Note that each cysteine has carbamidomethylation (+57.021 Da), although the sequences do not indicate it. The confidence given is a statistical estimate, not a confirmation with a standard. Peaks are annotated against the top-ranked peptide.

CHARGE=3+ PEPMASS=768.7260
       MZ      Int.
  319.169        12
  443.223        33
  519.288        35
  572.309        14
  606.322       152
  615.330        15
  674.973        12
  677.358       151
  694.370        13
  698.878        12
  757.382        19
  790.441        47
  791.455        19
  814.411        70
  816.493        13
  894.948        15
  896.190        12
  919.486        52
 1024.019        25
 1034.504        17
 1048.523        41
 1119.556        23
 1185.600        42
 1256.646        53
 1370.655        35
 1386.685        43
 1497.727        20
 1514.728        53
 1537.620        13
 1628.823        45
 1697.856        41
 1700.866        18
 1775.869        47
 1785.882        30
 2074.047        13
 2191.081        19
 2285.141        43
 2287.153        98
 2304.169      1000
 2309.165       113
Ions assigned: 319.169 = y3, 519.288 = y5, 606.322 = y6, 677.358 = y7, 790.441 = y8, 919.486 = y9, 1048.523 = y10, 1119.556 = y11, 1024.019 = y19^2, 1185.600 = b10, 1256.646 = b11, 1514.728 = b13, 814.411 = b14^2, 1785.882 = b16, 2304.169 = p
Sequences that fit:
1) KQ[Deamidated]ADLEKEELAEELASSLSGR: 70%
Precursor neutral mass: 2303.156 Da

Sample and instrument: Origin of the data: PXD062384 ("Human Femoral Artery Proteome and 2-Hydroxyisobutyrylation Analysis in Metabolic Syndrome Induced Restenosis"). The sample material stems from Homo sapiens. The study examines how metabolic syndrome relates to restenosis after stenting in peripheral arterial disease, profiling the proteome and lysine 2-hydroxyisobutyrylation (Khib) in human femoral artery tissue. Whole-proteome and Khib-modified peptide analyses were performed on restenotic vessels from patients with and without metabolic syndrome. Digestion of the proteins employed trypsin. Spectra were acquired on timsTOF Pro. Fragment peaks have been charge-reduced to 1+ wherever their charge could be determined.